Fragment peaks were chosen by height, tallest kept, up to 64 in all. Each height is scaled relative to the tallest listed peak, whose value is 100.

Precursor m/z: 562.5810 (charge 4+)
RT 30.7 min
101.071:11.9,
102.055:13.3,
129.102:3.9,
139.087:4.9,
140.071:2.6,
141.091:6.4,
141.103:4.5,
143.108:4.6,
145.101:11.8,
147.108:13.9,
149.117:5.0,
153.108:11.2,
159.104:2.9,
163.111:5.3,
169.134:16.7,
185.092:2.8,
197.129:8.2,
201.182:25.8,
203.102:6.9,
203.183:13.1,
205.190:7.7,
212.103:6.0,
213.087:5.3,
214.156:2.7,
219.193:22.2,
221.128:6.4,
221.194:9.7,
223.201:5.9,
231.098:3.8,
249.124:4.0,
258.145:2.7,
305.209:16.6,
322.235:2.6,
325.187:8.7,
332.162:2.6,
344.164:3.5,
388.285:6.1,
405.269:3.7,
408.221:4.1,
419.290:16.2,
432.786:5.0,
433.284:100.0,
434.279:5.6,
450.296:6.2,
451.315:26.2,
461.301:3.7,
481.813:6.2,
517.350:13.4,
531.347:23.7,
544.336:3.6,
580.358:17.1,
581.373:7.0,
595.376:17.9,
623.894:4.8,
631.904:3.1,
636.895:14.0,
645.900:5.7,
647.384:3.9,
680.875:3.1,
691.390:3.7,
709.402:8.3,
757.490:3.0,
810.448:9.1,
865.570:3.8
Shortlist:
* (+304.21)-QK(+304.21)PVQTFTEEK(+304.21) - 0.99
Formula: C80[13C]21H167N24[15N]3O29; Matched intensity: 47%; Backbone bonds with an ion: 9 of 10; Organism: Capra hircus
Ion assignments:
101.071	imm. Q
102.055	imm. E
305.209	tag ion
325.187	int. PVQ
433.284	b2^2
451.315	y1
481.813	b3^2
531.347	b4^2
580.358	y2
595.376	b5^2
636.895	b6-H2O^2
645.900	b6^2
691.390	y3-H2O
709.402	y3
810.448	y4
865.570	b2

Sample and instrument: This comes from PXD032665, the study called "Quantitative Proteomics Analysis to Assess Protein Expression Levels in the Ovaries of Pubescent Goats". This sample is of Capra hircus origin. Recorded for this sample: strain: Anhui white goat; material: ovary; itraq mix: prepubertal and pubertal ovaries. Digested with trypsin. The mass spectrometer used for acquisition was Q Exactive HF.